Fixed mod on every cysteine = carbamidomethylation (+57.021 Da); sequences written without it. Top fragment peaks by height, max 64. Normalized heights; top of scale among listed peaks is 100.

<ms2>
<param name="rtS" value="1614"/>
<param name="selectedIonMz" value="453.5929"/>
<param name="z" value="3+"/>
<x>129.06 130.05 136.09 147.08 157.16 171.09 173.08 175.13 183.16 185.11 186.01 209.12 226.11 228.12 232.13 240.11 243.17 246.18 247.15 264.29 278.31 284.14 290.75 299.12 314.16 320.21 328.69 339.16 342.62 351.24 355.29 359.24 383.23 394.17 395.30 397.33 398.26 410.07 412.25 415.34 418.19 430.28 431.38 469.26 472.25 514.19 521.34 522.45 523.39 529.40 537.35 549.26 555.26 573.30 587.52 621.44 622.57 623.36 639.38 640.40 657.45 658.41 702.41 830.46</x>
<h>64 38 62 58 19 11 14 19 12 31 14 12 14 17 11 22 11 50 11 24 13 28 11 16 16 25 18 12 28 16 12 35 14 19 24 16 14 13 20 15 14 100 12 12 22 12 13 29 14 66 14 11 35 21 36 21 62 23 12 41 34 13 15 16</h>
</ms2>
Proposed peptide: NKATGTEQVALVK - high
Mods: none; Elemental formula: C58H103N17O20; Share of listed intensity explained: 40%; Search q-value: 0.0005; Precursor neutral mass: 1357.757 Da
Ion assignments:
  129.06 y1-H2O
  147.08 y1
  226.11 b2-NH3
  243.17 b2
  246.18 y2
  278.31 b6-H2O++
  314.16 b3
  359.24 y3
  412.25 y4-H2O
  430.28 y4
  431.38 y4 M+1
  472.25 b5
  529.40 y5
  555.26 b6-H2O
  573.30 b6
  657.45 y6
  658.41 y6 M+1
  702.41 b7
  830.46 b8

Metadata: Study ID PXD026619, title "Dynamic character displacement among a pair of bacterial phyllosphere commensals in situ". The study covers Rhizobium sp. Leaf68 and Sphingomonas sp. Leaf257. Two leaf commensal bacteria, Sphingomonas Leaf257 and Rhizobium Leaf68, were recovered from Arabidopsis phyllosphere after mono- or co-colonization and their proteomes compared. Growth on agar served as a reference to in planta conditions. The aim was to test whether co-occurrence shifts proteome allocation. Proteolytic enzyme: trypsin. Instrument used: Orbitrap Fusion. Fragmentation used: HCD. Expect fragment mass errors of up to 0.5 m/z.